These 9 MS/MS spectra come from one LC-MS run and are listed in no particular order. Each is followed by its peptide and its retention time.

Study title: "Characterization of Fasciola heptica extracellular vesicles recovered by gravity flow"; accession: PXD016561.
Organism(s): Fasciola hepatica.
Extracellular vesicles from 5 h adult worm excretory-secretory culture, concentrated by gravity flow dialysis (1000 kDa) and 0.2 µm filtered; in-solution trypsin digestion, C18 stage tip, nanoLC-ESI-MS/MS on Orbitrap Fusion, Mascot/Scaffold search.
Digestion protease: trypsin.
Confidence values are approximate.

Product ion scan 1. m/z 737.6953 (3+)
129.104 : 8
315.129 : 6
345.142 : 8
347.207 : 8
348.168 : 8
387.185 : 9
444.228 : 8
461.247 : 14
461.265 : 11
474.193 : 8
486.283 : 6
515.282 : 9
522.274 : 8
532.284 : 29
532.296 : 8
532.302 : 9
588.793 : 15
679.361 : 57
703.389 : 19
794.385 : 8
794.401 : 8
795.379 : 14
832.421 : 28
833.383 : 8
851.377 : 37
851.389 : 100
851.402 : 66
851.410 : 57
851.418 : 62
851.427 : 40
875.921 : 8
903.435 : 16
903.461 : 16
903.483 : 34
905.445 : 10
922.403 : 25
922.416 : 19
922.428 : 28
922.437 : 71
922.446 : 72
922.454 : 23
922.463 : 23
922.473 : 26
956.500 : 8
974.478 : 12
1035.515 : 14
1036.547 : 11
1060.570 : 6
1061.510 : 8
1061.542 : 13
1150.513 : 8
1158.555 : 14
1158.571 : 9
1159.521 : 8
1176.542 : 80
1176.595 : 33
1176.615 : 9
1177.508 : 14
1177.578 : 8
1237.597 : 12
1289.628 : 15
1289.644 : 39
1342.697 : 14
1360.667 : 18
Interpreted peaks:
1176.542	b(11)
922.437	y(9)
851.402	y(8)
679.361	y(6)
1289.644	b(12)
532.284	y(5)
832.421	b(7)
703.389	b(6)
1360.667	b(13)
903.461	b(8)
1158.555	b(11)-H2O
1035.515	y(10)
461.247	y(4)
1061.542	b(10)
974.478	b(9)
1237.597	y(12)
956.500	b(9)-H2O
833.383	y(8)-H2O
345.142	internal AASD
347.207	y(3)
794.385	y(7)
1159.521	b(11)-NH3
444.228	y(4)-NH3
875.921	b(17) 2+
315.129	internal DQA
Peptide call: KLDQAFEAASDLAGDFANTAR
Confidence: almost certain, 99%
Other possibilities: none in contention
RT (min): 115.0

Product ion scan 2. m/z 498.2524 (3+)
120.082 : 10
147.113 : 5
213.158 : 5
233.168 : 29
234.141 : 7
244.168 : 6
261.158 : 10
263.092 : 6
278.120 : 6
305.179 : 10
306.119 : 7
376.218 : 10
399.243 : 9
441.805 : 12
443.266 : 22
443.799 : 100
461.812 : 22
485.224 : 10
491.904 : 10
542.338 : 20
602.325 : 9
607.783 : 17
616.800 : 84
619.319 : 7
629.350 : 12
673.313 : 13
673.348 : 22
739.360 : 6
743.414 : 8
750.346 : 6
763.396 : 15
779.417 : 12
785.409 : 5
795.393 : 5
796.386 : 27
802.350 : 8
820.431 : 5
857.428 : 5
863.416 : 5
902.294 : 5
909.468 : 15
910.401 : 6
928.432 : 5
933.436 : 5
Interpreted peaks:
616.800	y(12) 2+
233.168	a(2)
796.386	y(8)
673.348	y(13) 2+
607.783	y(12)-H2O 2+
909.468	y(9)
120.082	Imm-F
305.179	y(3)
261.158	b(2)
376.218	y(4)
234.141	y(2)
739.360	y(7)
147.113	y(1)
Peptide call: FIEGHLGEAYAASK
Confidence: almost certain, 99%
Other possibilities: none in contention
RT (min): 50.6

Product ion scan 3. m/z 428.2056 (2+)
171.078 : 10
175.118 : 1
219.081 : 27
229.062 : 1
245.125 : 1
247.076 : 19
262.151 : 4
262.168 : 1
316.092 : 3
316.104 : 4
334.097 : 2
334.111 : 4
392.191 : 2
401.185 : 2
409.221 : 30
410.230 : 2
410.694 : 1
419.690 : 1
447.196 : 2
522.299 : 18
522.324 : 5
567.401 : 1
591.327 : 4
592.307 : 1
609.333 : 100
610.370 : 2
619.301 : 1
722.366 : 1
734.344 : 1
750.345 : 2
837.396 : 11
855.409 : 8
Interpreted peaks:
609.333	y(5)
409.221	y(3)
219.081	a(2)
247.076	b(2)
522.299	y(4)
855.409	precursor
334.111	b(3)
262.151	y(2)
591.327	y(5)-H2O
316.092	b(3)-H2O
392.191	y(3)-NH3
447.196	b(4)
229.062	b(2)-H2O
175.118	y(1)
245.125	y(2)-NH3
722.366	y(6)-H2O
592.307	y(5)-NH3
419.690	precursor-NH3 2+
Peptide call: DMSLFSR
Confidence: almost certain, 99%
Other possibilities: none in contention
RT (min): 72.7

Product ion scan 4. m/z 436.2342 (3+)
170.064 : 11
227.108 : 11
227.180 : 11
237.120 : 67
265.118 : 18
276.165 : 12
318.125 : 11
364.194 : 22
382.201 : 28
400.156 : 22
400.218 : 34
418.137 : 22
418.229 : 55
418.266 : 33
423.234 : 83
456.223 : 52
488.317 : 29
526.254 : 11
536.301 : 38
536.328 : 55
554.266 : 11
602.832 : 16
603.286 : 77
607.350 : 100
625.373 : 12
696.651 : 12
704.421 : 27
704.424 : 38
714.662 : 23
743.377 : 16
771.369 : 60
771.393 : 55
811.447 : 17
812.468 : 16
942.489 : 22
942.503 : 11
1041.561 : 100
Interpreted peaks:
607.350	y(5)
423.234	y(3)
603.286	b(5)
771.369	b(7)
536.328	y(4)
456.223	b(4)
704.421	y(6)
743.377	a(7)
276.165	y(2)
Peptide call: RPSDFPAIFTR
Confidence: almost certain, 99%
Other possibilities: none in contention
RT (min): 83.3

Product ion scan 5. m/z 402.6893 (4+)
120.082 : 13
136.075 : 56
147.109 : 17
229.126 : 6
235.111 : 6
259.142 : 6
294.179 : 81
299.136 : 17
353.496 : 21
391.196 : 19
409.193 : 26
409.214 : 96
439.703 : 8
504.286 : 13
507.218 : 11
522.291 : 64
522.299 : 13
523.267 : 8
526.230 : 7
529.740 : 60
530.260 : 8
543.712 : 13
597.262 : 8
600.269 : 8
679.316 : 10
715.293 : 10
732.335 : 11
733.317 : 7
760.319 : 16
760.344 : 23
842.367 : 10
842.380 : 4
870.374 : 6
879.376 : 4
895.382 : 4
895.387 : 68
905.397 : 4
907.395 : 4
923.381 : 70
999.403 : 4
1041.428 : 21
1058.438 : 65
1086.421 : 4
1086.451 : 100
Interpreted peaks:
1086.451	b(8)
409.214	y(3)
294.179	y(2)
923.381	b(7)
895.387	a(7)
522.291	y(4)
136.075	Imm-Y
391.196	y(3)-H2O
299.136	b(5) 2+
760.319	b(6)
504.286	y(4)-H2O
120.082	Imm-F
600.269	b(9) 2+
597.262	b(5)
905.397	b(7)-H2O
Peptide call: SEHKDYYYLDFK
Confidence: almost certain, 99%
Other possibilities: none in contention
RT (min): 64.8

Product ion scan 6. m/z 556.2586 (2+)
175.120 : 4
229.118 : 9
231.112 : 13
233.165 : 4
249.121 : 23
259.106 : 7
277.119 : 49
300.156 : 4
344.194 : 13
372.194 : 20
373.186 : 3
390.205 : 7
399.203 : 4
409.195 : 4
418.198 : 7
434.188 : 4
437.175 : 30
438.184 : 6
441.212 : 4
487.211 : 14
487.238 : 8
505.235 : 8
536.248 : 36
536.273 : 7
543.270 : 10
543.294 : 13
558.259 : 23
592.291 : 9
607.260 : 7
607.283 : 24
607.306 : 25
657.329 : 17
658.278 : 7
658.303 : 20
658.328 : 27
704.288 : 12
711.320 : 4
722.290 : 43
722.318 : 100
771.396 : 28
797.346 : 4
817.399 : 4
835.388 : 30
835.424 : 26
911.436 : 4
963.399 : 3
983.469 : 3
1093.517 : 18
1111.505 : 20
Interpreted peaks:
722.318	y(6)
277.119	b(2)
536.248	y(4)
835.388	y(7)
437.175	y(3)
771.396	y(7)-CH4SO
607.283	y(5)
558.259	b(5)-H2O
249.121	a(2)
1111.505	precursor
372.194	b(3)-H2O
657.329	b(6)-H2O
487.211	b(4)-H2O
229.118	internal ID
505.235	b(4)
259.106	b(2)-H2O
390.205	b(3)
418.198	y(7) 2+
409.195	y(7)-H2O 2+
175.120	y(1)
300.156	internal IDA
817.399	y(7)-H2O
373.186	y(3)-CH4SO
Peptide call: EFIDAVM(ox)DR
Confidence: almost certain, 99%
Other possibilities: none in contention
RT (min): 56.8

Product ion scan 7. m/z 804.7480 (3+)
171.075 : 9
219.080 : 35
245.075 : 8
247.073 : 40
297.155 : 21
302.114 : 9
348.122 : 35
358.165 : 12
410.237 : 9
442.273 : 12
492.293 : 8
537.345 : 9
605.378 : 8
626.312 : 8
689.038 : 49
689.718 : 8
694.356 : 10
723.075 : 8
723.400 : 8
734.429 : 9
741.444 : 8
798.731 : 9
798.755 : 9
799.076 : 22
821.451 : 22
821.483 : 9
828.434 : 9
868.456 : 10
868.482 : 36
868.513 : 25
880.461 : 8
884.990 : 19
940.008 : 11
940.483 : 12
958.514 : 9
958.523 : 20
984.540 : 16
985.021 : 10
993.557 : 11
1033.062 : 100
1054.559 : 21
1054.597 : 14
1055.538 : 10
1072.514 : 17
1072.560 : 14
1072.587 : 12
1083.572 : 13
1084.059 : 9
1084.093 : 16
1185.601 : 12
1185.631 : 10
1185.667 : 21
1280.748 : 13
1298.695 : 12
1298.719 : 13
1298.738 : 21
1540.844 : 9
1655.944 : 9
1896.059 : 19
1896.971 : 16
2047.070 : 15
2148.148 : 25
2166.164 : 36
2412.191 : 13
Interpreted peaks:
1033.062	y(18) 2+
689.038	y(18) 3+
247.073	b(2)
2166.164	y(19)
219.080	a(2)
348.122	b(3)
2148.148	y(19)-H2O
799.076	precursor-NH3 3+
821.451	y(7)
297.155	internal PAQ
1054.559	y(9)-H2O
884.990	y(15) 2+
984.540	y(17) 2+
2047.070	y(18)-H2O
1072.560	y(9)
1298.719	y(11)
1083.572	y(19) 2+
940.483	y(8)-H2O
940.008	y(16)-H2O 2+
1055.538	y(9)-NH3
1185.631	y(10)
734.429	y(6)
828.434	y(14) 2+
1084.059	b(19) 2+
1540.844	y(13)
958.514	y(8)
798.731	precursor-H2O 3+
605.378	y(5)
492.293	y(4)
Peptide call: DMTPAQIDEILLNHSEIVFAR
Confidence: almost certain, 99%
Other possibilities: none in contention
RT (min): 120.2

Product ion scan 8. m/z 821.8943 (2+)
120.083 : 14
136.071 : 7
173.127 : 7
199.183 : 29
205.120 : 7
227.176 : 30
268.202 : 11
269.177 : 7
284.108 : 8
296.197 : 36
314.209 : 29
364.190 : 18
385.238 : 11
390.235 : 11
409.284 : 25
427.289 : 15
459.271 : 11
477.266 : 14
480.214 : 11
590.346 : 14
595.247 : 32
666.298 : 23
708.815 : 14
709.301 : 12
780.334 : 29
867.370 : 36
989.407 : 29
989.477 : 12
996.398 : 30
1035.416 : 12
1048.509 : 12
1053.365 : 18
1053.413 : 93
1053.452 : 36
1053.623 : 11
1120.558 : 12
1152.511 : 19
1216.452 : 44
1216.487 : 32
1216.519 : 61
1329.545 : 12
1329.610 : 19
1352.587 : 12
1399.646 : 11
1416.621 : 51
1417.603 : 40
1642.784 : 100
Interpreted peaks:
1642.784	precursor
1053.413	y(9)
1416.621	y(12)
867.370	y(7)
296.197	b(3)-H2O
595.247	y(4)
1216.487	y(10)
227.176	b(2)
996.398	y(8)
199.183	a(2)
780.334	y(6)
314.209	b(3)
409.284	b(4)-H2O
666.298	y(5)
364.190	internal SLY
427.289	b(4)
590.346	b(5)
708.815	y(12) 2+
1035.416	y(9)-H2O
Peptide call: LLSLYGESNADWM(ox)K
Confidence: almost certain, 99%
Other possibilities: none in contention
RT (min): 91.5

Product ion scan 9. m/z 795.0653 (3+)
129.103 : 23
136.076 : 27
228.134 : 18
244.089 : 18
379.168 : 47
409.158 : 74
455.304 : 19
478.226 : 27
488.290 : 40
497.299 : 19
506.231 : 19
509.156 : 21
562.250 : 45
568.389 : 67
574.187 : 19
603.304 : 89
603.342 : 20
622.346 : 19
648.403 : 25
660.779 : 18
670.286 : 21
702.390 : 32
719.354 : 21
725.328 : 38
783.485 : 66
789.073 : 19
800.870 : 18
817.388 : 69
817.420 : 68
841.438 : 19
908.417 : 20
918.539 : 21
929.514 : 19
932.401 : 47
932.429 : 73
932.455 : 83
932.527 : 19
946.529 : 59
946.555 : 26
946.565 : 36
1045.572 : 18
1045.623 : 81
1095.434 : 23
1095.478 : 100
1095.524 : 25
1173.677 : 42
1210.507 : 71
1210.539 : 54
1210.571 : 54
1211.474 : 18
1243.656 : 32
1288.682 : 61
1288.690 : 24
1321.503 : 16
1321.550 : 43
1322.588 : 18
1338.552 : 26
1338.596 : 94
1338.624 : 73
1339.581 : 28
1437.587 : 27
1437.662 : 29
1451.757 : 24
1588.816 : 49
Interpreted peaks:
1095.478	y(9)
1338.596	y(11)
603.304	y(5)
1045.623	b(9)
932.429	y(8)
1210.507	y(10)
817.420	y(7)
568.389	b(5)
783.485	b(7)
946.529	b(8)
379.168	internal SQY
1321.550	y(11)-NH3
1173.677	b(10)
488.290	y(4)
702.390	y(6)
1437.662	y(12)
136.076	Imm-Y
1288.690	b(11)
1451.757	b(12)
509.156	internal DYDD
719.354	y(18) 3+
908.417	y(15) 2+
929.514	b(8)-NH3
789.073	precursor-H2O 3+
455.304	b(4)
506.231	internal YVQD
660.779	y(11)-H2O 2+
800.870	y(13) 2+
Peptide call: VKQVLSQYVQDYDDVDEIAR
Confidence: almost certain, 99%
Other possibilities: none in contention
RT (min): 99.3